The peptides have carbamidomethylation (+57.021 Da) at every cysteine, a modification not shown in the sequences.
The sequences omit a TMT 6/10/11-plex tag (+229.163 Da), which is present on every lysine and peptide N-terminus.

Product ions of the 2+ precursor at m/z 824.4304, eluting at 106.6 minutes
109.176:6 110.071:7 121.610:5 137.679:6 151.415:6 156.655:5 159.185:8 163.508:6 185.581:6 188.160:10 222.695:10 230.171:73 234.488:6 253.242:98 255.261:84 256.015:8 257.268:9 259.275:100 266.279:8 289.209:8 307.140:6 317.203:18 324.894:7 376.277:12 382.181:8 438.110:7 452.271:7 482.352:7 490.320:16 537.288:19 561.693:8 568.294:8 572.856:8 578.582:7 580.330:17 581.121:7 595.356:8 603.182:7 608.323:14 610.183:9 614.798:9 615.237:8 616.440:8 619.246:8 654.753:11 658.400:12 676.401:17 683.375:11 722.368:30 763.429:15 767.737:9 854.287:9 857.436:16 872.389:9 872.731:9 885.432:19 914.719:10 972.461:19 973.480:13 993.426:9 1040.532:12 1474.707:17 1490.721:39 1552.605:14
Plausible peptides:
1. SYGANYSWNK, very strong, 99%
Modified residues: only the fixed ones
Intensity explained: 31%
Source protein: NADH dehydrogenase [ubiquinone] iron-sulfur protein 4, mitochondrial (MGAL_10B053330, A0A8B6BM85)
Location: 118-127
Neutral mass: 1646.846 Da
Residues whose order the peaks leave open: Y2-G3
Peak assignments:
109.176 6 ?
110.071 7 ?
121.610 5 ?
137.679 6 ?
151.415 6 ?
156.655 5 ?
159.185 8 ?
163.508 6 ?
185.581 6 ?
188.160 10 ?
222.695 10 ?
230.171 73 cleaved tag
234.488 6 ?
253.242 98 ?
255.261 84 ?
256.015 8 ?
257.268 9 ?
259.275 100 ?
266.279 8 ?
289.209 8 a1
307.140 6 ?
317.203 18 b1
324.894 7 ?
376.277 12 y1
382.181 8 ?
438.110 7 ?
452.271 7 a2
482.352 7 ?
490.320 16 y2
537.288 19 b3
561.693 8 ?
568.294 8 ?
572.856 8 ?
578.582 7 ?
580.330 17 a4
581.121 7 ?
595.356 8 ?
603.182 7 ?
608.323 14 b4
610.183 9 ?
614.798 9 ?
615.237 8 ?
616.440 8 ?
619.246 8 ?
654.753 11 ?
658.400 12 ?
676.401 17 y3
683.375 11 ?
722.368 30 b5
763.429 15 y4
767.737 9 ?
854.287 9 ?
857.436 16 a6
872.389 9 ?
872.731 9 ?
885.432 19 b6
914.719 10 ?
972.461 19 b7
973.480 13 ?
993.426 9 ?
1040.532 12 y6
1474.707 17 ?
1490.721 39 ?
1552.605 14 ?

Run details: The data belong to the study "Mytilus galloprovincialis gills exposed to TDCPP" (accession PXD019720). Species sampled: Mytilus galloprovincialis. Conditions of this sample: run type: fraction series; material: gills; mixed conditions: control, solvent control (acetone) and TDCPP 10 µg/L at 7 and 28 days; extract: high pH reversed-phase peptide fraction; fraction: fraction 6. Proteins were digested with trypsin. The spectra were recorded on LTQ Orbitrap Elite.